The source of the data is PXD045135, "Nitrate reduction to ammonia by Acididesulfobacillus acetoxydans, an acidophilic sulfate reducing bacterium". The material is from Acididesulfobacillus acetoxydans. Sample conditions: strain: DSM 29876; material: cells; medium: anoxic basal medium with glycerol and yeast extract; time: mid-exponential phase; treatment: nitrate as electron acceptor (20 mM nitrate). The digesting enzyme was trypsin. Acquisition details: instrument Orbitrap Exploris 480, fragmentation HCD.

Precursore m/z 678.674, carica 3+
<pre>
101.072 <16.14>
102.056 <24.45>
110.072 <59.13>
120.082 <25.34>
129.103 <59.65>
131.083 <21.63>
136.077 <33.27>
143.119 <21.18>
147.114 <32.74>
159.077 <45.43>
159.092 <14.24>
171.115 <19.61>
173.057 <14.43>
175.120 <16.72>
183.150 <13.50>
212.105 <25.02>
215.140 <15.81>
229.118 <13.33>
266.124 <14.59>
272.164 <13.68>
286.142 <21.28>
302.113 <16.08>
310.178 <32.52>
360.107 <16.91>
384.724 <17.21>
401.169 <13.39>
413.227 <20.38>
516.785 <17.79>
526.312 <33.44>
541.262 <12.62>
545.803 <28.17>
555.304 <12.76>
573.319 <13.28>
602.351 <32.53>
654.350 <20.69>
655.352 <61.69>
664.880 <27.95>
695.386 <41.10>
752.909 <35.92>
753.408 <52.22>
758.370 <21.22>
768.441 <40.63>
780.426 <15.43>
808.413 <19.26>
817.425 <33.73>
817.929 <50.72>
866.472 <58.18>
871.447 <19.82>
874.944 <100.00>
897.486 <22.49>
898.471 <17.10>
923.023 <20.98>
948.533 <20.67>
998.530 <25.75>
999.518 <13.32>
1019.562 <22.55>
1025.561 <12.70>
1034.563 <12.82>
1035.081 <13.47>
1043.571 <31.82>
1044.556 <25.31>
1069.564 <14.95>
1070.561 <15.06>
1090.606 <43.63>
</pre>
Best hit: DGLDEDWLAAAQRSPVYK
Assignment confidence: very strong
Other possibilities: n/a
Elemental formula: C90H136N24O30 | Cleavages seen: 11 of 17 | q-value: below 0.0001 | From protein: Nitrate reductase (DEACI_1356, A0A8S0VWC2) | Protein positions: 313-330 | Species: Acididesulfobacillus acetoxydans | Precursor neutral mass: 2033.000 Da
Fragment annotation:
* 101.07 = Q immonium
* 102.06 = E immonium
* 129.10 = y1-H2O
* 136.08 = Y immonium
* 147.11 = y1
* 159.09 = W immonium
* 173.06 = b2
* 286.14 = b3
* 310.18 = y2
* 360.11 = internal DED
* 401.17 = b4
* 545.80 = y10 2+
* 602.35 = y11 2+
* 695.39 = y12 2+
* 752.91 = y13 2+
* 753.41 = y13 2+ M+1
* 808.41 = y14-H2O 2+
* 817.43 = y14 2+
* 817.93 = y14 2+ M+1
* 874.94 = y15 2+
* 948.53 = y8
* 1019.56 = y9
* 1090.61 = y10
Likely co-fragmented peptide: SALPNSEILIHQPLIGGHGLSGQATEIEIHTR/5 at m/z 678.57, with b2 159.08, y1 175.12, b3 272.16, y3 413.23, y4 526.31, y5 655.35, y6 768.44, y7 897.49, y8 998.53, y9 1069.56